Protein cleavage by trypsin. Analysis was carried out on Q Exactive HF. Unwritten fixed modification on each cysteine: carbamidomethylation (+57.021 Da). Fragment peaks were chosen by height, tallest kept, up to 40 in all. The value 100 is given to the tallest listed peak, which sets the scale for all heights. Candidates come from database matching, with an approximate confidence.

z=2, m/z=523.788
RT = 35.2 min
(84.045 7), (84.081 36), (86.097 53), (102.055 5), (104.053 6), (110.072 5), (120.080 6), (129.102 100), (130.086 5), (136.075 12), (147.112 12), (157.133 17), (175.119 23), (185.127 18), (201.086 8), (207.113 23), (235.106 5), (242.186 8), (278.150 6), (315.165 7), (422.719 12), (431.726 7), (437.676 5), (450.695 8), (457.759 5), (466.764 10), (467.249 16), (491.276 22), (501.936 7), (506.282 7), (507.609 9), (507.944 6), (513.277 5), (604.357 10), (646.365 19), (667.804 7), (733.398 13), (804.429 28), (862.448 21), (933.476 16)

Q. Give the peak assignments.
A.
m/z 84.045: immonium E-H2O
m/z 84.081: immonium K-NH3
m/z 86.097: immonium L/I
m/z 102.055: immonium E
m/z 104.053: immonium M
m/z 157.133: a2
m/z 175.119: y1
m/z 185.127: b2
m/z 422.719: y7-H2O(2+)
m/z 431.726: y7(2+)
m/z 467.249: y8(2+)
m/z 491.276: y4
m/z 604.357: y5
m/z 733.398: y6
m/z 862.448: y7
m/z 933.476: y8

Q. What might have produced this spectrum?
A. IAEEIGMKR
Reliability: 99%

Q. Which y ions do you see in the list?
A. y1, y4, y5, y6, y7 and y8.

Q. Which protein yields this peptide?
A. Ribonuclease J (rnj, A0ABN3ZBL5), residues 402 to 410.